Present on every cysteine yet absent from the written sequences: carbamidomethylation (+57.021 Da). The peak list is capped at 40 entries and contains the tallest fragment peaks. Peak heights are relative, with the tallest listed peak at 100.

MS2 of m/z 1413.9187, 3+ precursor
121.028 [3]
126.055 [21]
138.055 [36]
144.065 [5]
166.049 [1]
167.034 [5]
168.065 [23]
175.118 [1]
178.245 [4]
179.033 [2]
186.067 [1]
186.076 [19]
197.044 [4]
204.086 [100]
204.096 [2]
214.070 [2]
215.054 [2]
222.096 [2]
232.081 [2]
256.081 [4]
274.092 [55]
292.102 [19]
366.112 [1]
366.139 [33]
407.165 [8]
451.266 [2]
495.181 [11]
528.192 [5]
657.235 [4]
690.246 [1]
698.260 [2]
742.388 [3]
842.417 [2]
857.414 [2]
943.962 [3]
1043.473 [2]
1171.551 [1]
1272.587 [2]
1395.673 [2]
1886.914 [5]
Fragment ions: 175.118 (y1), 451.266 (y3), 742.388 (y5), 857.414 (y6), 1043.473 (y8), 1272.587 (y10), 138.055 (ox HexNAc fragment), 144.065 (ox HexNAc fragment), 168.065 (ox HexNAc-2H2O), 186.076 (ox HexNAc-H2O), 204.086 (ox HexNAc), 366.139 (ox HexHexNAc), 528.192 (ox Hex2HexNAc), 842.417 (Y0^2), 943.962 (Y1^2), 1886.914 (Y1)
Possible sequences:
1. LANLTQGEDQYYLR, glycosylated (about 2556 Da of glycan, composition uncertain) (90%)
Neutral mass: 4238.734 Da

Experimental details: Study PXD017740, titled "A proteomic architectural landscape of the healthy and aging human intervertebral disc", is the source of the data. Material from Homo sapiens was analysed. Recorded for this sample: material: intervertebral disc; extract: 4M guanidine hydrochloride extract, tryptic peptides; fraction: high pH reversed-phase fraction 2. Proteolytic enzyme: trypsin. Instrument and fragmentation method: Orbitrap Fusion Lumos, HCD.